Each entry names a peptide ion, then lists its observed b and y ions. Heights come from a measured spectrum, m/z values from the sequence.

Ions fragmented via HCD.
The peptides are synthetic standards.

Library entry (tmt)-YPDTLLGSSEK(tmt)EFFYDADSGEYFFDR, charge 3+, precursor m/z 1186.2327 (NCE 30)
175.119 | 57 (y1)
290.146 | 4 (y2)
393.234 | 100 (b1)
437.214 | 5 (y3)
490.286 | 1 (b2)
584.283 | 6 (y4)
605.313 | 57 (b3)
706.361 | 8 (b4)
747.346 | 21 (y5)
819.445 | 12 (b5)
825.461 | 14 (b11(2+))
889.982 | 33 (b12(2+))
932.529 | 15 (b6)
963.517 | 21 (b13(2+))
989.551 | 5 (b7)
1020.442 | 72 (y8)
1037.051 | 24 (b14(2+))
1076.583 | 4 (b8)
1118.583 | 10 (b15(2+))
1133.021 | 12 (y16(2+))
1135.469 | 6 (y9)
1163.615 | 3 (b9)
1176.096 | 62 (b16(2+))
1197.542 | 2 (y17(2+))
1206.506 | 58 (y10)
1211.615 | 7 (b17(2+))
1241.058 | 4 (y18(2+))
1269.128 | 53 (b18(2+))
1284.574 | 4 (y19(2+))
1292.657 | 9 (b10)
1312.644 | 5 (b19(2+))
1313.085 | 16 (y20(2+))
1321.533 | 11 (y11)
1369.627 | 7 (y21(2+))
1405.676 | 9 (b21(2+))
1476.693 | 22 (y23(2+))
1484.596 | 11 (y12)
1487.208 | 4 (b22(2+))
1560.742 | 2 (b23(2+))
1582.732 | 36 (y25(2+))
1691.790 | 13 (b25(2+))

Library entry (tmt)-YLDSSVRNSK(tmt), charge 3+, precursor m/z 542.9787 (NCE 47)
376.276 | 67 (y1)
393.234 | 75 (b1)
460.280 | 15 (y6(2+))
463.308 | 53 (y2)
503.796 | 48 (y7(2+))
506.318 | 30 (b2)
525.793 | 12 (b7(2+))
561.309 | 13 (y8(2+))
577.351 | 60 (y3)
621.345 | 100 (b3)
708.377 | 38 (b4)
795.409 | 32 (b5)
894.477 | 7 (b6)

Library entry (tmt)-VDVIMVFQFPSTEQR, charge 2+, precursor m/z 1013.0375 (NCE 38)
175.119 | 18 (y1)
303.178 | 25 (y2)
329.239 | 23 (b1)
432.220 | 4 (y3)
444.266 | 100 (b2)
533.268 | 2 (y4)
543.334 | 45 (b3)
656.418 | 36 (b4)
717.353 | 19 (y6)
787.459 | 37 (b5)
864.421 | 9 (y7)
886.527 | 24 (b6)
992.480 | 5 (y8)
1033.595 | 7 (b7)
1139.548 | 15 (y9)
1161.654 | 6 (b8)
1238.616 | 6 (y10)
1369.657 | 10 (y11)
1482.741 | 6 (y12)
1581.809 | 4 (y13)

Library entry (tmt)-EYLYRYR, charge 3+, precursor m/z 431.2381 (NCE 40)
175.119 | 82 (y1)
329.177 | 3 (y4(2+))
338.182 | 31 (y2)
359.213 | 100 (b1)
385.719 | 5 (y5(2+))
467.251 | 19 (y6(2+))
477.766 | 3 (b5(2+))
494.283 | 34 (y3)
522.276 | 70 (b2)
635.360 | 16 (b3)
657.347 | 4 (y4)
770.431 | 4 (y5)
798.424 | 4 (b4)
933.494 | 4 (y6)

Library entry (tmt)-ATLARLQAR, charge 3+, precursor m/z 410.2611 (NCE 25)
175.119 | 74 (y1)
244.153 | 8 (y4(2+))
246.156 | 20 (y2)
301.207 | 10 (b1)
371.742 | 70 (b5(2+))
374.215 | 43 (y3)
402.255 | 64 (b2)
428.284 | 12 (b6(2+))
464.788 | 20 (y8(2+))
487.299 | 88 (y4)
492.314 | 71 (b7(2+))
515.339 | 88 (b3)
527.832 | 100 (b8(2+))
586.376 | 27 (b4)

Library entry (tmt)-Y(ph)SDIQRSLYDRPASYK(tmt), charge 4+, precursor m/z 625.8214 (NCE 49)
376.276 | 94 (y1)
397.734 | 3 (y5(2+))
473.200 | 31 (b1)
475.785 | 14 (y6(2+))
536.755 | 4 (b6(2+))
539.339 | 21 (y2)
560.232 | 12 (b2)
580.271 | 4 (b7(2+))
614.830 | 4 (y8(2+))
626.371 | 29 (y3)
636.813 | 2 (b8(2+))
671.372 | 2 (y9(2+))
675.259 | 100 (b3)
697.408 | 14 (y4)
714.888 | 4 (y10(2+))
775.858 | 8 (b10(2+))
788.343 | 8 (b4)
794.461 | 24 (y5)
916.401 | 5 (b5)

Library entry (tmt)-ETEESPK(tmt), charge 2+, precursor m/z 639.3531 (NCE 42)
359.213 | 44 (b1)
376.276 | 21 (y1)
460.260 | 21 (b2)
473.328 | 100 (y2)
560.361 | 25 (y3)
589.303 | 31 (b3)
689.403 | 17 (y4)
718.346 | 57 (b4)
805.378 | 45 (b5)
818.446 | 12 (y5)
919.493 | 28 (y6)

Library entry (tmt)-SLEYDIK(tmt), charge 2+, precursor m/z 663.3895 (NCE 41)
317.202 | 52 (b1)
376.276 | 49 (y1)
430.286 | 27 (b2)
489.360 | 81 (y2)
559.329 | 56 (b3)
604.387 | 17 (y3)
722.392 | 16 (b4)
767.450 | 19 (y4)
837.419 | 100 (b5)
896.493 | 10 (y5)
950.503 | 10 (b6)
1009.577 | 8 (y6)

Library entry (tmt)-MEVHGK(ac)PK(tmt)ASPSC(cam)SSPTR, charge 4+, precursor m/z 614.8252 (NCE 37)
175.119 | 17 (y1)
361.211 | 6 (b1)
363.694 | 15 (b4(2+))
373.219 | 6 (y3)
392.205 | 11 (b5(2+))
446.203 | 8 (y8(2+))
460.251 | 5 (y4)
469.944 | 8 (b8(3+))
477.257 | 32 (b6(2+))
490.253 | 35 (b2)
493.623 | 7 (b9(3+))
522.634 | 10 (b10(3+))
547.283 | 7 (y5)
589.322 | 40 (b3)
623.326 | 7 (y15(3+))
656.349 | 5 (y16(3+))
695.360 | 3 (b15(3+))
703.867 | 4 (y11(2+))
707.314 | 5 (y6)
726.381 | 10 (b4)
752.393 | 100 (y12(2+))
761.394 | 4 (b17(3+))
783.447 | 11 (b10(2+))
794.346 | 10 (y7)
837.446 | 5 (y13(2+))
865.956 | 39 (y14(2+))
891.399 | 19 (y8)
934.486 | 4 (y15(2+))
953.508 | 7 (b6)
978.431 | 6 (y9)
1049.468 | 7 (y10)